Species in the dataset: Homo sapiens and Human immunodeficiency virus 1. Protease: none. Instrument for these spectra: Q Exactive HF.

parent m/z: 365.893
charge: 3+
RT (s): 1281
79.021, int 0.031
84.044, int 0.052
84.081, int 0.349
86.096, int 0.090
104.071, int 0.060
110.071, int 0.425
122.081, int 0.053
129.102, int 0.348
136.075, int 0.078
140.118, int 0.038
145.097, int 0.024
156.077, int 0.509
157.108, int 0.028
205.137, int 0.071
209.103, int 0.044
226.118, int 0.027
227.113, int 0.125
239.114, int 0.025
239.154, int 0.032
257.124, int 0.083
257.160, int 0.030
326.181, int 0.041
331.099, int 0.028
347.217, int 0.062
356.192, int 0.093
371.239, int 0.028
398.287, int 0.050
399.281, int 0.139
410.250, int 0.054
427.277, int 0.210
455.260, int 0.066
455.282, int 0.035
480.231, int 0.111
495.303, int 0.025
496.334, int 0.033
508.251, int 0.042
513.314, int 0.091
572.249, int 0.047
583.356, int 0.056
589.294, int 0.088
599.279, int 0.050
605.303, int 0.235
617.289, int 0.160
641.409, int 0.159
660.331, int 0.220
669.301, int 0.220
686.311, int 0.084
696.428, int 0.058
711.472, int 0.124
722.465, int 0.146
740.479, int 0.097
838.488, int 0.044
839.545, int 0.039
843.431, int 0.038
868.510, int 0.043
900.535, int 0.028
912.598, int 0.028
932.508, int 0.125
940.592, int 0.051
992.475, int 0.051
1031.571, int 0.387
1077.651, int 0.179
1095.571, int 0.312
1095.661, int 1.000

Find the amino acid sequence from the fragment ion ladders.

For the precursor at m/z 365.893 in charge state 3+, the neutral mass is 1094.657 Da.

Start at 19.018 (water plus a proton) and follow the y series from the C-terminus:
y1 156.077: +137.059 = H
y2 257.124: +101.047 = T
y3 356.192: +99.068 = V
y4 455.260: +99.068 = V
y5 583.356: +128.096 = K
MH+ exceeds the last y ion by 512.31, corresponding to a gap that this step does not resolve

b series, N-terminal residue first, counted from a proton (1.007):
b? 398.287: +397.280 = a gap that this step does not resolve
b? 513.314: +115.027 = D
b? 641.409: +128.095 = K
b? 740.479: +99.070 = V
b? 839.545: +99.066 = V
b? 940.592: +101.047 = T
Going from the last b ion to the whole peptide (MH+ minus water): 137.06 = H

So far the sequence reads <gap 397.280>DKVVTH, with masses in place of the unread parts.

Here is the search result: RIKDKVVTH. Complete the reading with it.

397.280 = RIK (calculated 397.280)
Total: 1094.656 Da calculated, 1094.657 Da from the precursor.

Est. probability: 99%
Matched peaks: 156.077 y1 | 257.124 y2 | 356.192 y3 | 455.260 y4 | 583.356 y5 | 398.287 b3 | 513.314 b4 | 257.160 b4^2 | 641.409 b5 | 740.479 b6 | 839.545 b7 | 940.592 b8 | 239.114 y2-H2O | 495.303 b4-H2O | 722.465 b6-H2O | 912.598 a8 | 1095.661 parent | 84.081 imm K-NH3 | 86.096 imm L/I | 110.071 imm H